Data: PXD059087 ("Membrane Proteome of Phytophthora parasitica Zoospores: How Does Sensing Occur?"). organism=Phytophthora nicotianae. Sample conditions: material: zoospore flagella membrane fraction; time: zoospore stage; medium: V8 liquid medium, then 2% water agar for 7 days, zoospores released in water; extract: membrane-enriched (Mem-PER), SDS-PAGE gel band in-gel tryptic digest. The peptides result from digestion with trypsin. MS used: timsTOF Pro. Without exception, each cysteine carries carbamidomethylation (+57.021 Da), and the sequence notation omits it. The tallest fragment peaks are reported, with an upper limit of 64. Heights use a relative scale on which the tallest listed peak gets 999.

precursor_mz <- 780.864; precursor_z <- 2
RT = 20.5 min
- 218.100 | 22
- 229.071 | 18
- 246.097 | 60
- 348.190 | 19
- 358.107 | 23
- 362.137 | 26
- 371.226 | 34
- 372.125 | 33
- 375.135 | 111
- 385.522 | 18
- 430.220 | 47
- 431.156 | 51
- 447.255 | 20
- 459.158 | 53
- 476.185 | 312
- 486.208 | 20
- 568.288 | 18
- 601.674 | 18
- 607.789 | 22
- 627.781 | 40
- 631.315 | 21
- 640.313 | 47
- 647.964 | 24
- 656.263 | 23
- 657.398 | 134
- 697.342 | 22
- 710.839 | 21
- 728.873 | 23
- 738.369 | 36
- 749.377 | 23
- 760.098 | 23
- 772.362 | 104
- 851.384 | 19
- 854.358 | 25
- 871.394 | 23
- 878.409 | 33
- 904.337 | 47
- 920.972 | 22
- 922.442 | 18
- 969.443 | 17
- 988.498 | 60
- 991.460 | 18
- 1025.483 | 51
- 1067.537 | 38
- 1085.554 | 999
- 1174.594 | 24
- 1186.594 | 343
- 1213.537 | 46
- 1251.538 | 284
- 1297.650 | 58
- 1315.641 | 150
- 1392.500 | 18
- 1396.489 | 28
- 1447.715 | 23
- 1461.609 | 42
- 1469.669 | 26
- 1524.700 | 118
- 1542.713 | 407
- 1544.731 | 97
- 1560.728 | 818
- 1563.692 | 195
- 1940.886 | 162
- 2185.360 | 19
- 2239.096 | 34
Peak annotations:
  348.19 y3
  447.26 y4
  657.40 y6
  988.50 y9
  1085.55 y10
  1186.59 y11
  1315.64 y12
  375.14 b3
  476.19 b4
  904.34 b8
  1213.54 b11
  1067.54 y10-H2O
  1297.65 y12-H2O
  358.11 b3-NH3
  459.16 b4-NH3
  218.10 a2
  772.36 p-NH3++
  1560.73 p
  362.14 internal MET
Top hit: NMETPSEDPLVNSK
Confidence: 99%
Competing matches: none
Elemental formula: C64H105N17O26S | Matched intensity: 59% | Bond coverage: 7 of 13 | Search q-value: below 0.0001 | Stretches of unproven order: N1-M2, S6-D8, P9-L10, N12-K14